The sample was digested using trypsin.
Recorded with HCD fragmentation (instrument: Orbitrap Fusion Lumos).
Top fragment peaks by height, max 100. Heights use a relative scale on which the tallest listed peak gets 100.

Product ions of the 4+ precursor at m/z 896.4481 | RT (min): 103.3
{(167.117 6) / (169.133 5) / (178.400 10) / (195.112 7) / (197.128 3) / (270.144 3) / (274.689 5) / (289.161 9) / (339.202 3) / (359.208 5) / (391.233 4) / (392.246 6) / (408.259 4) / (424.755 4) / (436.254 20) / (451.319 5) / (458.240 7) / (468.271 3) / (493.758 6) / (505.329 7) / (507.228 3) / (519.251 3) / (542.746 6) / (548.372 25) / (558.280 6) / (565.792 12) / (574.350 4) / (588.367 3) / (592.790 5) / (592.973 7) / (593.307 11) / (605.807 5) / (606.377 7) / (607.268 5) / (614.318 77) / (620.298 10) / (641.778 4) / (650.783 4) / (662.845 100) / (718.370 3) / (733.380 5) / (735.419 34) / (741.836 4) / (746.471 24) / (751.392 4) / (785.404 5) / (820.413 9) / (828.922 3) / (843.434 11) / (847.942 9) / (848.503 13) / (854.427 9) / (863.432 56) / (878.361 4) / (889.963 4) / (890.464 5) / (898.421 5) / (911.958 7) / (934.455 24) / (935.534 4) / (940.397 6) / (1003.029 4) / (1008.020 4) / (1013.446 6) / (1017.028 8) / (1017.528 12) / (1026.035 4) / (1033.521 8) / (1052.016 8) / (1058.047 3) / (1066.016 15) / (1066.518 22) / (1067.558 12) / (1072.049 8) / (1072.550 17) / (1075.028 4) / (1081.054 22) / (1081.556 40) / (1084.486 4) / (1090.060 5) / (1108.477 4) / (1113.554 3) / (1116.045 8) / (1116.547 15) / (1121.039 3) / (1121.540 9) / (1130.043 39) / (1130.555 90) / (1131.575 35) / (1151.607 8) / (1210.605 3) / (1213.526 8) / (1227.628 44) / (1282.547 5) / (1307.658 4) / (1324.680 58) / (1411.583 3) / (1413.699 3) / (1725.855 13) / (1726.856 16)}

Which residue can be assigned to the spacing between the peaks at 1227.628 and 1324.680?
The spacing comes out at 97.052. That corresponds to proline (P), residue mass 97.053.

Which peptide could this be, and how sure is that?
(+304.21)-SLTEISTDFDRSS(+79.97)PPLQPPPVNSLTTENR
Posterior probability: 90%
Competing matches: (+304.21)-SLTEISTDFDRS(+79.97)SPPLQPPPVNSLTTENR (confidence 5%)
These differ only in where the modification sits.

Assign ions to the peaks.
167.117,int(PP-CO)
169.133,int(PV-CO)
195.112,int(PP)
197.128,int(PV)
289.161,y2+
339.202,int(PLQ)
391.233,int(PPPV)
392.246,b1+
436.254,int(PPLQ)
505.329,b2+
519.251,y4+
565.792,y10++
588.367,b3-H2O+
605.807,y11-NH3++
606.377,b3+
614.318,y11++
620.298,y5+
662.845,y12++
733.380,y6+
735.419,b4+
785.404,b11++
820.413,y7+
828.922,b12++
848.503,b5+
863.432,b13-H3PO4++
911.958,b14-H3PO4++
934.455,y8+
935.534,b6+
1017.028,b16-H3PO4++
1017.528,b16-H3PO4++ 13C
1033.521,y9+
1066.016,b16++
1066.518,b16++ 13C
1081.054,b17-H3PO4++
1081.556,b17-H3PO4++ 13C
1113.554,y10-NH3+
1121.039,b17-H2O++
1121.540,b17-NH3++
1130.043,b17++
1151.607,b8+
1210.605,y11-NH3+
1227.628,y11+
1307.658,y12-NH3+
1324.680,y12+
1413.699,b10+
1725.855,b13-H3PO4+
1726.856,b13-H3PO4+ 13C

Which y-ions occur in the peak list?
y2, y4, y5, y6, y7, y8, y9, y10, y11 and y12.